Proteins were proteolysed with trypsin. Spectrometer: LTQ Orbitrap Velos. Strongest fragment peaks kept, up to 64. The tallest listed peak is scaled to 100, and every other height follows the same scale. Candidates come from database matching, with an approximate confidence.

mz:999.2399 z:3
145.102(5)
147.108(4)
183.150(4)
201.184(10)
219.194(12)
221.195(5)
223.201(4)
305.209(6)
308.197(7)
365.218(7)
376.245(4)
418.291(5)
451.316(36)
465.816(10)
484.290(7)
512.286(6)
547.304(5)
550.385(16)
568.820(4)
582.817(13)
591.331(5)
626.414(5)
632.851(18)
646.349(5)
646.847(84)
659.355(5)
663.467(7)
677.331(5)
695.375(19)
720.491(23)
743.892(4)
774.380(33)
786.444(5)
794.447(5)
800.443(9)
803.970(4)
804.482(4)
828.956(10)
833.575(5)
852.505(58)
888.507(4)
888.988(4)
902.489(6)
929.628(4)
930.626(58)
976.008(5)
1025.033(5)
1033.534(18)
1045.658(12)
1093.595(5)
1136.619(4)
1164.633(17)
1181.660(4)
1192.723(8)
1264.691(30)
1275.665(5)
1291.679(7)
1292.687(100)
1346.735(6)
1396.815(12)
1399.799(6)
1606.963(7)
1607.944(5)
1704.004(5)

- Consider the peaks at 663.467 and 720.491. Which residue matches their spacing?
  The residue matching the gap of 57.024 is glycine (G), residue mass 57.021.

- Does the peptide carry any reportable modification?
  Yes, it carries an iTRAQ 8-plex tag on the N-terminus and an iTRAQ 8-plex tag on K22.

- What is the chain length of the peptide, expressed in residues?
  It contains 22 residues.

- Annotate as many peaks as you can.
  * 451.316 = y1 +K(+304.21)
* 550.385 = y2 +V
* 663.467 = y3 +L
* 720.491 = y4 +G
* 833.575 = y5 +L
* 930.626 = y6 +P
* 465.816 = y6 2+
* 1045.658 = y7 +D
* 1192.723 = y8 +F
* 1396.815 = y10 +GF
* 1606.963 = y12 +PL
* 803.970 = y12 2+
* 1704.004 = y13 +P
* 852.505 = y13 2+
* 376.245 = b1 +(+304.21)-A
* 794.447 = b4 +FRD
* 1093.595 = b7 +ELG
* 547.304 = b7 2+
* 1164.633 = b8 +A
* 582.817 = b8 2+
* 1292.687 = b9 +Q
* 646.847 = b9 2+
* 695.375 = b10 2+ +P
* 743.892 = b11 2+ +P
* 800.443 = b12 2+ +L
* 828.956 = b13 2+ +G
* 902.489 = b14 2+ +F
* 976.008 = b15 2+ +F
* 1033.534 = b16 2+ +D
* 1275.665 = b9-NH3
* 1025.033 = b16-NH3 2+
* 1264.691 = b21-NH3 2+
* 308.197 = internal PPL
* 365.218 = internal PPLG
* 512.286 = internal PPLGF
* 659.355 = internal PPLGFF
* 677.331 = internal PLGFFD

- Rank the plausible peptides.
  (+304.21)-AFRDELGAQPPLGFFDPLGLVK(+304.21), probability 0.99

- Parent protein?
  Protein fucoxanthin chlorophyll a/c protein (PTTT1_LOCUS50574, A0A8J9X892), residues 33 to 54.

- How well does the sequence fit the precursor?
  Expected m/z 999.2337; deviation +6.2 ppm.

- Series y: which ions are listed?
  y1, y2, y3, y4, y5, y6, y7, y8, y10, y12 and y13.